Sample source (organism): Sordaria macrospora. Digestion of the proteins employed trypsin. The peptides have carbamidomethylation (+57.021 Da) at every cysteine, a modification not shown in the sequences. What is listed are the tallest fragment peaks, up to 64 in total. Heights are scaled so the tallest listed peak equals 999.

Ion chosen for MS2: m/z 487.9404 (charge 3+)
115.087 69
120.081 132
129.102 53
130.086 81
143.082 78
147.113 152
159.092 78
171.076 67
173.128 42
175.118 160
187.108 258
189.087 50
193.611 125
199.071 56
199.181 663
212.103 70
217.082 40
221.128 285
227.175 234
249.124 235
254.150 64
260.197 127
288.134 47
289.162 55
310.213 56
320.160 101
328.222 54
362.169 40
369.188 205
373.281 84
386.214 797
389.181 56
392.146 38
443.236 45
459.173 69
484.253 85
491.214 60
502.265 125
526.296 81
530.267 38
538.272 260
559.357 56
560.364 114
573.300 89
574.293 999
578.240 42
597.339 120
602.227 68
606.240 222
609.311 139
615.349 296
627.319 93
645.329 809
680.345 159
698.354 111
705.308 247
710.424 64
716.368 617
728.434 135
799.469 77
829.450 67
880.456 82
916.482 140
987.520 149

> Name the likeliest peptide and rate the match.
LLTFASLAASTPNR
ID confidence: 0.99

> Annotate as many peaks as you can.
175.118 -> y1, 289.162 -> y2, 386.214 -> y3, 193.611 -> y3(2+), 574.293 -> y5, 645.329 -> y6, 716.368 -> y7, 829.450 -> y8, 916.482 -> y9, 987.520 -> y10, 227.175 -> b2, 328.222 -> b3, 369.188 -> y3-NH3, 627.319 -> y6-H2O, 698.354 -> y7-H2O, 609.311 -> y12-H2O(2+), 310.213 -> b3-H2O, 615.349 -> b6-H2O, 728.434 -> b7-H2O, 799.469 -> b8-H2O, 199.181 -> a2, 115.087 -> internal AA-CO, 143.082 -> internal AA, 171.076 -> internal ST-H2O, 189.087 -> internal ST, 212.103 -> internal PN, 221.128 -> internal TF-CO, 249.124 -> internal TF, 320.160 -> internal TFA, 120.081 -> imm. F

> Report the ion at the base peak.
What appears at m/z 574.293 is y5, namely the last 5 residues (STPNR), charge 1+.

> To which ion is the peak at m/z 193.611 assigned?
m/z 193.611 is y3(2+): the last 3 residues (PNR), charge 2+.

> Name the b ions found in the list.
b2 and b3.

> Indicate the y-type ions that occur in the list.
y1, y2, y3, y5, y6, y7, y8, y9 and y10.